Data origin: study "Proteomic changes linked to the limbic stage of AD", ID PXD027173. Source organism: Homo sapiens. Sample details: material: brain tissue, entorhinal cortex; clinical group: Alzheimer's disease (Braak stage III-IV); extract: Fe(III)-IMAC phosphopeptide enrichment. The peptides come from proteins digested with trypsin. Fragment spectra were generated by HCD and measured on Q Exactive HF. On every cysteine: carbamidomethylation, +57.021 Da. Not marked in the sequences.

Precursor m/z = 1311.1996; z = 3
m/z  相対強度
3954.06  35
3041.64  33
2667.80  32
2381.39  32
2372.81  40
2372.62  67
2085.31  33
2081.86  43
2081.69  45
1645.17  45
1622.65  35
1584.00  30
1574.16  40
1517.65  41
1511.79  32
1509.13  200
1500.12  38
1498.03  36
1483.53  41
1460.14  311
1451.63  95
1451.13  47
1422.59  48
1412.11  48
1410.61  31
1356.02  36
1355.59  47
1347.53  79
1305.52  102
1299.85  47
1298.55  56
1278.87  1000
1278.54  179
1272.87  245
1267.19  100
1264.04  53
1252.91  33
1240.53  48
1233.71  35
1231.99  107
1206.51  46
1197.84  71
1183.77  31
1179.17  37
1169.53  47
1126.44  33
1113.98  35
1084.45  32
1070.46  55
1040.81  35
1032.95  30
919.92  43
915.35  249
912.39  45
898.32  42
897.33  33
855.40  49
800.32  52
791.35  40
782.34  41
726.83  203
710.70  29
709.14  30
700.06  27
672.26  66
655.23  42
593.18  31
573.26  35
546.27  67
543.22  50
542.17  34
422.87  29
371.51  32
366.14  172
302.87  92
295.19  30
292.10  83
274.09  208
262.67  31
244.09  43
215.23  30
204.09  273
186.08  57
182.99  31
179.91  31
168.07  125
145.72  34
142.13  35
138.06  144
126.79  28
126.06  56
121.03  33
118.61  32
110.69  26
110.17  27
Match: DQGNQEQDPNIS(+79.97)NGEEEEEKEPGEVGTHNDNQER
Confidence: near certain
Mods: phosphorylation on S12
Elemental formula: C151H232N49O73P
Monoisotopic mass: 3930.5686 Da
Share of listed intensity explained: 32%
Bond coverage: 16 of 33
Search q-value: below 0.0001
Protein: SPARC-like protein 1 (SPARCL1, Q14515)
Taxon: Homo sapiens
Order not shown by the fragments: D1-Q2, G3-Q5, P9-N10, I11-N13, G14-E18, G23-E24, G26-T27, H28-D30, N31-R34
Fragment annotation: 244.09 b2; 543.22 b5; 546.27 y4; 655.23 b6-NH3; 672.26 b6; 726.83 y13++; 782.34 y14-H2O++; 791.35 y14++; 800.32 b7; 855.40 y15++; 897.33 b8-H2O; 898.32 b8-NH3; 912.39 y7; 915.35 b8; 919.92 y16++; 1070.46 y9; 1126.44 b10; 1169.53 y10; 1206.51 y21++; 1278.54 p-H3PO4+++; 1305.52 p-NH3+++; 1355.59 y12; 1422.59 b13-H3PO4; 1460.14 y26-H3PO4++; 1500.12 y26-H2O++; 1509.13 y26++; 1517.65 y27-H3PO4++